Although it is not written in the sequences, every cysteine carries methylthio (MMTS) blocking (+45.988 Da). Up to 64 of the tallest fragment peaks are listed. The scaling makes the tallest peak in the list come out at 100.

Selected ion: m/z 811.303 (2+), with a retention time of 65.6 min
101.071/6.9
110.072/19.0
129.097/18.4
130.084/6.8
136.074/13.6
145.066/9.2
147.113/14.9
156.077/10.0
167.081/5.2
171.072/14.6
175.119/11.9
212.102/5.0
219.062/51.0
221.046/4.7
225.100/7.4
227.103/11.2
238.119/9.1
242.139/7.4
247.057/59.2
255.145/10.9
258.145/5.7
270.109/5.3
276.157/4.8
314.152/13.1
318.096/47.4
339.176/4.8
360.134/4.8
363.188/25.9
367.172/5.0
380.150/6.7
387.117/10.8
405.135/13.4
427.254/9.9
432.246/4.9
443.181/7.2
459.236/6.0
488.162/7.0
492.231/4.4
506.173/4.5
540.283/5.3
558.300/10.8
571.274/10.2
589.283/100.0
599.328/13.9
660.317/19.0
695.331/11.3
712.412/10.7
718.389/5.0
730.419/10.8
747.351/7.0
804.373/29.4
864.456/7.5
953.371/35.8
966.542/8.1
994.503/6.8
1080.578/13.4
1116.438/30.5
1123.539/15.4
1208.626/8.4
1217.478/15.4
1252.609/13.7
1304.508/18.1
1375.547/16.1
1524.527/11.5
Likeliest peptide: PCASTYCGSAPESEK (prob. 99%)
Share of listed intensity explained: 61%
Protein: Carboxypeptidase B (CPB1, E1BW20)
Organism: Gallus gallus
Neutral mass: 1620.591 Da
Ions assigned:
101.071/6.9 = unknown
110.072/19.0 = unknown
129.097/18.4 = unknown
130.084/6.8 = y1-NH3
136.074/13.6 = Y immonium
145.066/9.2 = unknown
147.113/14.9 = y1
156.077/10.0 = unknown
167.081/5.2 = unknown
171.072/14.6 = unknown
175.119/11.9 = unknown
212.102/5.0 = unknown
219.062/51.0 = a2
221.046/4.7 = unknown
225.100/7.4 = unknown
227.103/11.2 = int(PE)
238.119/9.1 = unknown
242.139/7.4 = unknown
247.057/59.2 = b2
255.145/10.9 = unknown
258.145/5.7 = y2-H2O
270.109/5.3 = unknown
276.157/4.8 = y2
314.152/13.1 = unknown
318.096/47.4 = b3
339.176/4.8 = unknown
360.134/4.8 = unknown
363.188/25.9 = y3
367.172/5.0 = unknown
380.150/6.7 = unknown
387.117/10.8 = b4-H2O
405.135/13.4 = unknown
427.254/9.9 = unknown
432.246/4.9 = unknown
443.181/7.2 = unknown
459.236/6.0 = unknown
488.162/7.0 = b5-H2O
492.231/4.4 = y4
506.173/4.5 = b5
540.283/5.3 = unknown
558.300/10.8 = unknown
571.274/10.2 = y5-H2O
589.283/100.0 = y5
599.328/13.9 = unknown
660.317/19.0 = y6
695.331/11.3 = unknown
712.412/10.7 = unknown
718.389/5.0 = unknown
730.419/10.8 = unknown
747.351/7.0 = y7
804.373/29.4 = y8
864.456/7.5 = unknown
953.371/35.8 = y9
966.542/8.1 = unknown
994.503/6.8 = unknown
1080.578/13.4 = unknown
1116.438/30.5 = y10
1123.539/15.4 = unknown
1208.626/8.4 = unknown
1217.478/15.4 = y11
1252.609/13.7 = unknown
1304.508/18.1 = y12
1375.547/16.1 = y13
1524.527/11.5 = y14

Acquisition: The biological material was derived from Gallus gallus. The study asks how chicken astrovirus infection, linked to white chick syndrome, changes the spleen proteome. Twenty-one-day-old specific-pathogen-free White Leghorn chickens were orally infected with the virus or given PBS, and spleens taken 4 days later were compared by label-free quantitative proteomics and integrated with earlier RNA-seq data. Recorded for this sample: strain: specific-pathogen-free White Leghorn; material: spleen; time: 4 days post-infection. The proteins underwent trypsin digestion. The experiment used Q Exactive as its mass spectrometer.